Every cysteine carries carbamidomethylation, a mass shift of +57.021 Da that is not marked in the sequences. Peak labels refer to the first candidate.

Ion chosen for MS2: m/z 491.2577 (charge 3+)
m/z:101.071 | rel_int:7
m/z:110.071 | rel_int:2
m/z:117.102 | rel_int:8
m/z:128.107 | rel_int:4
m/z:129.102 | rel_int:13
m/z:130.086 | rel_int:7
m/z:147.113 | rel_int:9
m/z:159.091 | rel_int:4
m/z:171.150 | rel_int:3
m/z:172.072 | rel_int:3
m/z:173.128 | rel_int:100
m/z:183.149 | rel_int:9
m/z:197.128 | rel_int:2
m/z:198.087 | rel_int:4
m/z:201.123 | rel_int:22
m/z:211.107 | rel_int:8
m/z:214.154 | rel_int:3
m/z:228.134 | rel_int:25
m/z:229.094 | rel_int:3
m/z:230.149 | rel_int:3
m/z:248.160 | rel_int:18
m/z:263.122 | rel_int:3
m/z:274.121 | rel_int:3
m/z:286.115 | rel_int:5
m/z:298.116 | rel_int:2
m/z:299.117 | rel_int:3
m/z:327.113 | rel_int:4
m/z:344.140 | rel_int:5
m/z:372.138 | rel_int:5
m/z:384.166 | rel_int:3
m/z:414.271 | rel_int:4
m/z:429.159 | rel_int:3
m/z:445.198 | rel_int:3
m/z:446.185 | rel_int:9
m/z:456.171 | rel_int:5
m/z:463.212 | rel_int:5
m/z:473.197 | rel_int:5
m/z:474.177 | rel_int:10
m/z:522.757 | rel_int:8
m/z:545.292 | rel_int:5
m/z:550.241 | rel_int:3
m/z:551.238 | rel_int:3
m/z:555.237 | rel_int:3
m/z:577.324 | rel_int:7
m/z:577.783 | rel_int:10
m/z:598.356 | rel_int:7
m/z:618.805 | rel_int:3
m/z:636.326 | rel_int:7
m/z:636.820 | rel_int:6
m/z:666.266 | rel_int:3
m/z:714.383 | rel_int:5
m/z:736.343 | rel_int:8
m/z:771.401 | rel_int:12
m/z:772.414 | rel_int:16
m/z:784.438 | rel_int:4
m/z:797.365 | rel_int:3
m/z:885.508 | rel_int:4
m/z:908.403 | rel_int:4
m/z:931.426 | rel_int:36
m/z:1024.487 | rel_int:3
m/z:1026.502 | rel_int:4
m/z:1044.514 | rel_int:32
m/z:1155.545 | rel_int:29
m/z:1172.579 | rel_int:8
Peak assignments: 101.07 = Imm-Q | 110.07 = Imm-H | 129.10 = y1-H2O | 130.09 = y1-NH3 | 147.11 = y1 | 173.13 = a2 | 201.12 = b2 | 228.13 = internal VQ | 230.15 = y2-H2O | 248.16 = y2 | 274.12 = internal LC | 522.76 = y9++ | 577.32 = y5 | 577.78 = y10-H2O++ | 636.33 = y11++ | 714.38 = y6 | 771.40 = y7 | 931.43 = y8 | 1026.50 = y9-H2O | 1044.51 = y9 | 1155.55 = y10-NH3 | 1172.58 = y10
Proposed peptide: TVVQLCGHSLETK
Confidence: firm
Precursor mass error: +0.8 ppm | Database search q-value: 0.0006

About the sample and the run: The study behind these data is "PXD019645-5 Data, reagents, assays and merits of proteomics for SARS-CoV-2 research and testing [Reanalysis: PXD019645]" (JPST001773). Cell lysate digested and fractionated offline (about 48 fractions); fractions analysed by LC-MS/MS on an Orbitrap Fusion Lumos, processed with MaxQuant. Proteolysis was carried out with trypsin. Note that the instrument was Orbitrap Fusion Lumos.